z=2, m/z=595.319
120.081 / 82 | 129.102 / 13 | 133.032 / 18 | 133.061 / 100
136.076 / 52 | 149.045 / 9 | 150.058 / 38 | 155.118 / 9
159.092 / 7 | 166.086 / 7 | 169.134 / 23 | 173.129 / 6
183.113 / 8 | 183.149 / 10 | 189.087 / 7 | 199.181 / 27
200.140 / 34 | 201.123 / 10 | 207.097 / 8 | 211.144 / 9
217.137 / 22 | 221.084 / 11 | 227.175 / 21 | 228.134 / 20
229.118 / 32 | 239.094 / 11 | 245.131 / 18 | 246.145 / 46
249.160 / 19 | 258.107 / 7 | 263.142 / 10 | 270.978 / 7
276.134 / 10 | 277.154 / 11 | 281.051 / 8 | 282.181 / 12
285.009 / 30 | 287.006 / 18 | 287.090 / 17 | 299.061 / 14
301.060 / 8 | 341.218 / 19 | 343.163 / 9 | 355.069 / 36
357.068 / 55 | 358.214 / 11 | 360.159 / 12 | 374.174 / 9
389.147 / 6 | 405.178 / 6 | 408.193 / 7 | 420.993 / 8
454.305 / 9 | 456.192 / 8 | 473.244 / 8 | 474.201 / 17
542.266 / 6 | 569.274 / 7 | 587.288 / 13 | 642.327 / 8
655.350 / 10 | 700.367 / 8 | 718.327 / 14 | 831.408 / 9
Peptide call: LMGGLDMLILN 0.98
Mods: none
Calculated mass: 1188.6247 Da
Share of listed intensity explained: 32%
Bond coverage: 6 of 10
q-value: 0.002
Neutral mass: 1188.623 Da
Marked peaks: [(133.061, "y1"), (246.145, "y2"), (245.131, "b2"), (587.288, "b6"), (718.327, "b7"), (831.408, "b8"), (228.134, "y2-H2O"), (229.118, "y2-NH3"), (341.218, "y3-H2O"), (454.305, "y4-H2O"), (700.367, "y6-H2O"), (569.274, "b6-H2O"), (217.137, "a2"), (343.163, "GGLD internal"), (358.214, "MLI internal"), (360.159, "LDM internal"), (473.244, "LDML internal")]

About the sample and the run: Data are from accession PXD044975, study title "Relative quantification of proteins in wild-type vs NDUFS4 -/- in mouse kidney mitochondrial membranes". Organism(s): Mus musculus. The sample: material: kidney mitochondrial membranes; genotype: wild type; health: healthy; time: age 4-5 weeks. Peptides were produced with trypsin as the protease. Mass spectrometer Q Exactive HF, fragmentation HCD.